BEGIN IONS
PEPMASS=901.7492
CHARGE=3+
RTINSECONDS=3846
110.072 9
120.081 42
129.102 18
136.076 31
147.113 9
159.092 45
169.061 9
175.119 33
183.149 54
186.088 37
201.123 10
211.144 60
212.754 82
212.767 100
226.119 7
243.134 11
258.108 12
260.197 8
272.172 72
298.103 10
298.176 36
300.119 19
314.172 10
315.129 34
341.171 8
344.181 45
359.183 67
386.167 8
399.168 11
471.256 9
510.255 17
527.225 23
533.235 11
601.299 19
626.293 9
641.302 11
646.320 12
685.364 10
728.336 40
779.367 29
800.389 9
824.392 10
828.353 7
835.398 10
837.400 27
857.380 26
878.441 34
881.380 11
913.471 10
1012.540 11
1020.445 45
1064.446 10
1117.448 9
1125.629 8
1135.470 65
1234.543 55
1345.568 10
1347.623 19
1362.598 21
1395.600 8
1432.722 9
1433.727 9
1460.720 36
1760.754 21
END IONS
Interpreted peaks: 175.119 y_1; 641.302 y_4; 728.336 y_5; 857.380 y_6; 1020.445 y_7; 1135.470 y_8; 1234.543 y_9; 1362.598 y_10; 1760.754 y_13; 186.088 b_2; 315.129 b_3; 646.320 b_6; 359.183 y_2-H2O; 1345.568 y_10-NH3; 169.061 b_2-NH3; 298.103 b_3-NH3; 298.176 internal-PLS; 300.119 internal-SPD; 314.172 internal-ELA; 399.168 internal-PDW; 510.255 internal-PLSPD; 527.225 internal-PDWQ; 626.293 internal-PDWQV; 120.081 immonium F; 136.076 immonium Y; 159.092 immonium W
Possible peptides:
#1 GQELAFPLSPDWQVDYESYTW(ox)R: favoured, 70%
#2 something else: outside chance, 30%
Neutral mass: 2702.226 Da

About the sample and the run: Experimental condition: material: SDS-PAGE gel band of immunoprecipitate; treatment: immunoprecipitation with monoclonal antibody; extract: antibody pull-down, in-gel digest. Peptides were produced with trypsin as the protease. Fragmented using HCD.